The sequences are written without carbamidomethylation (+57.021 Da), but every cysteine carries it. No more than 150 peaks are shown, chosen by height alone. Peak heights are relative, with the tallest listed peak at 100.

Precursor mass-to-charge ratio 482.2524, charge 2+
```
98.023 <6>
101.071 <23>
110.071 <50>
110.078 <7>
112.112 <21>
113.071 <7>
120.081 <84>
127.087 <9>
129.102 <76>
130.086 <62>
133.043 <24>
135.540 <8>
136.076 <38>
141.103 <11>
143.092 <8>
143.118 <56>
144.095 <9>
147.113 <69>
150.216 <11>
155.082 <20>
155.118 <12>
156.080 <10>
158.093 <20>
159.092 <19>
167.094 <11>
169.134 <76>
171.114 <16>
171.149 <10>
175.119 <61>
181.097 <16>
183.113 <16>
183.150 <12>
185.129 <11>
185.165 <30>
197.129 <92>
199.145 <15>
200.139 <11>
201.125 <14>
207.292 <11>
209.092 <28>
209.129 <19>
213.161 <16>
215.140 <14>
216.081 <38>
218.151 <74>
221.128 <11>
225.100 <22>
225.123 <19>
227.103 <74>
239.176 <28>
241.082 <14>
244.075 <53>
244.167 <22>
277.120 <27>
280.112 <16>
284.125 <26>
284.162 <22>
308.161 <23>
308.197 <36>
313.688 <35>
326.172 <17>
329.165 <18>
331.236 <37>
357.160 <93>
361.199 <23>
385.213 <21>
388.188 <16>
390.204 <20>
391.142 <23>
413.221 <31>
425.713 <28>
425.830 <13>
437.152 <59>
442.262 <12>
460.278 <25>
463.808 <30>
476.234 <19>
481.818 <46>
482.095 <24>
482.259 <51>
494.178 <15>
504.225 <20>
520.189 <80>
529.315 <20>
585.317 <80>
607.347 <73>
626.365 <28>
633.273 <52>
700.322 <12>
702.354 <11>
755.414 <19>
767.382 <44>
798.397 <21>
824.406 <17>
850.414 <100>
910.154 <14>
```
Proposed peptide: [Delta:H(2)C(2)]-LGCFEIAK
ID confidence: 85%
Modified residues: an acetaldehyde adduct on the N-terminus | Mass error: +0.7 ppm | Intensity explained: 38% | Bonds covered: 7 of 7 | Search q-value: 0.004 | Neutral mass: 962.490 Da
Assignments: 112.112 = a(1), 120.081 = F immonium, 129.102 = y(1)-18, 130.086 = y(1)-17, 133.043 = C(cam) immonium, 147.113 = y(1), 169.134 = a(2), 197.129 = b(2), 200.139 = y(2)-18, 201.125 = y(2)-17, 218.151 = y(2), 329.165 = a(3), 331.236 = y(3), 357.160 = b(3), 390.204 = FEI internal, 437.152 = CFE internal, 442.262 = y(4)-18, 460.278 = y(4), 476.234 = a(4), 504.225 = b(4), 607.347 = y(5), 633.273 = b(5), 767.382 = y(6), 824.406 = y(7)

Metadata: Species in the dataset: Homo sapiens and Mus musculus. Sample conditions: material: testis lysate; treatment: anti-WSB2 pull-down. Peptides were generated by digestion with trypsin. Instrument for these spectra: Orbitrap Fusion Lumos. Peaks come from MaxQuant's processed lists, in which most multiply charged fragments are given as 1+.